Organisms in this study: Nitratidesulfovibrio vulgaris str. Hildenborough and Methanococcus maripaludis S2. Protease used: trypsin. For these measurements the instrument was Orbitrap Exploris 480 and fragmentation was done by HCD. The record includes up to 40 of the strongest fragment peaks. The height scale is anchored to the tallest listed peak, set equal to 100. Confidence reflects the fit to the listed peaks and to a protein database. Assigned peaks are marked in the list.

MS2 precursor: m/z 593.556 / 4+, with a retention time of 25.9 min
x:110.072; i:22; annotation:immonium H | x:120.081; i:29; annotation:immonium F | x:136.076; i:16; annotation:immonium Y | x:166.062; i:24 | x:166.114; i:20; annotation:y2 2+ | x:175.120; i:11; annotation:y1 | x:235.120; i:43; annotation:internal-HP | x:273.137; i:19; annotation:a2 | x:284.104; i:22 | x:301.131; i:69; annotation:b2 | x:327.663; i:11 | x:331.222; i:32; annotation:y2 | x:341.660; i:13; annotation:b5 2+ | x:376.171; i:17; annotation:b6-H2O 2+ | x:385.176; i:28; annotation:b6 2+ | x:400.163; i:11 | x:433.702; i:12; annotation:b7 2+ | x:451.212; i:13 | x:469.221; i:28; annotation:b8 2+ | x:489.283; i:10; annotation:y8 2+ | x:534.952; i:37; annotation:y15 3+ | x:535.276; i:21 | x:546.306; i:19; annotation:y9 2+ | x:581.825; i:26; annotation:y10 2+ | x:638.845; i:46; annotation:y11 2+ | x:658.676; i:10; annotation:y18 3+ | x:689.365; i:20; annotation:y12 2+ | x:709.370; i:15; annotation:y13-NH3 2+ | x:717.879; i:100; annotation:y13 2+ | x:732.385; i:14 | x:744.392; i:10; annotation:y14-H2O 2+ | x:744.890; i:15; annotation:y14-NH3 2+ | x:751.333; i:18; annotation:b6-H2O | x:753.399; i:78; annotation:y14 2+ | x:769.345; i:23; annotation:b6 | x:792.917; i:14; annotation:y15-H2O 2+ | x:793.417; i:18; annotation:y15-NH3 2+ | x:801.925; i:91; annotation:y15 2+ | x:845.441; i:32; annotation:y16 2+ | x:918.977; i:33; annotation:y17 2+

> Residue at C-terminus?
R (arginine).

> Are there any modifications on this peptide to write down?
No, none to report.

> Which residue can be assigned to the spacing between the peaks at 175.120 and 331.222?
The step is 156.102; arginine (R) has residue mass 156.101 and matches it.

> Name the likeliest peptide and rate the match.
YHPHFSPAGTNANFASIIDRR (strong, 90%)

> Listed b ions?
b2, b5, b6, b7 and b8.

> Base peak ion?
Ion: y13 2+. m/z: 717.879. Corresponds to the last 13 residues (GTNANFASIIDRR), charge 2+.

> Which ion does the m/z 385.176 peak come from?
Peak m/z 385.176 -> b6 2+: the first 6 residues (YHPHFS), charge 2+.

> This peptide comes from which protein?
Diaminopimelate epimerase (dapF, Q72AX3, Nitratidesulfovibrio vulgaris), residues 180 to 200.